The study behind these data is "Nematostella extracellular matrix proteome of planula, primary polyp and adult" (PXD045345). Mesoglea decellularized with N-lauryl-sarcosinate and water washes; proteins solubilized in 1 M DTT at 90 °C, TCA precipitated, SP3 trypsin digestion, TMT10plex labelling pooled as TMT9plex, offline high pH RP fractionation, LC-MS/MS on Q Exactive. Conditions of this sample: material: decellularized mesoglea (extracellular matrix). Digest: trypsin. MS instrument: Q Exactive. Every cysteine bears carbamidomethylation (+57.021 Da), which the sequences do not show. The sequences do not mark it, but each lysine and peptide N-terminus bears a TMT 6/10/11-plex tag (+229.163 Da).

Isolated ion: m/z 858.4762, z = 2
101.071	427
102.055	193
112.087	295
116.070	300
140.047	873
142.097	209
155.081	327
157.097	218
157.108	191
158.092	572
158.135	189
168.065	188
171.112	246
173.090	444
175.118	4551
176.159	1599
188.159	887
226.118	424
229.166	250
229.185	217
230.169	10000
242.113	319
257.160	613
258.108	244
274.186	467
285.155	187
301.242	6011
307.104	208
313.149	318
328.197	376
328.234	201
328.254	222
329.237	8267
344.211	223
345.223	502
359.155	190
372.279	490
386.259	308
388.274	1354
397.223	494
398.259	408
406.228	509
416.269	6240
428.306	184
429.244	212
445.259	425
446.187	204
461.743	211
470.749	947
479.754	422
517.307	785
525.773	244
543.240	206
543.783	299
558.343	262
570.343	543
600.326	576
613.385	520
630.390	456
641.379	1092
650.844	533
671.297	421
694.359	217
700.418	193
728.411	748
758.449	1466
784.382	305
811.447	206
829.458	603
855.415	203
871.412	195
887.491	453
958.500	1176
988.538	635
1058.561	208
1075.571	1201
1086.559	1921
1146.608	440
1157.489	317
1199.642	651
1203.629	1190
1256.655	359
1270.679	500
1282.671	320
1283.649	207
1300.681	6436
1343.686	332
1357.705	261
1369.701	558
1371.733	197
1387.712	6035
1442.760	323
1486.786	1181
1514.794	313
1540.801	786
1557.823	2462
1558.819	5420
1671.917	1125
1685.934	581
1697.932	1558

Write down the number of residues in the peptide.
It has 15 residues.

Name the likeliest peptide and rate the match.
VSPGASTEQIATAVR - high, 99%

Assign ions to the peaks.
- 101.071: immonium Q
- 102.055: immonium E
- 112.087: immonium R-NH3
- 155.081: int PG
- 157.108: y(1)-H2O
- 158.092: y(1)-NH3
- 171.112: int AV
- 173.090: int AT
- 175.118: y(1)
- 226.118: int PGA
- 230.169: whole tag
- 242.113: int SPG
- 257.160: y(2)-NH3
- 258.108: int EQ
- 274.186: y(2)
- 301.242: a(1)
- 313.149: int SPGA
- 328.197: y(3)-NH3
- 329.237: b(1)
- 345.223: y(3)
- 359.155: int TEQ
- 388.274: a(2)
- 398.259: b(2)-H2O
- 416.269: b(2)
- 429.244: y(4)-NH3
- 446.187: int STEQ
- 517.307: y(5)
- 543.240: int PGASTE
- 570.343: b(4)
- 613.385: a(5)
- 630.390: y(6)
- 641.379: b(5)
- 650.844: y(13)++
- 694.359: y(14)++
- 700.418: a(6)
- 728.411: b(6)
- 758.449: y(7)
- 811.447: b(7)-H2O
- 829.458: b(7)
- 887.491: y(8)
- 958.500: b(8)
- 988.538: y(9)
- 1058.561: a(9)
- 1075.571: y(10)
- 1086.559: b(9)
- 1146.608: y(11)
- 1199.642: b(10)
- 1203.629: y(12)
- 1270.679: b(11)
- 1282.671: y(13)-H2O
- 1283.649: y(13)-NH3
- 1300.681: y(13)
- 1369.701: y(14)-H2O
- 1371.733: b(12)
- 1387.712: y(14)
- 1442.760: b(13)

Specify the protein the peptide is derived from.
VWFA domain-containing protein (NEMVEDRAFT_v1g207953, A7S7E3), residues 5155 to 5169.

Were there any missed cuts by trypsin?
No, none.

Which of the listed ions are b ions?
b1, b2, b4, b5, b6, b7, b8, b9, b10, b11, b12 and b13.

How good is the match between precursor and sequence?
The calculated value is m/z 858.4781, and the resulting error is -2.2 ppm.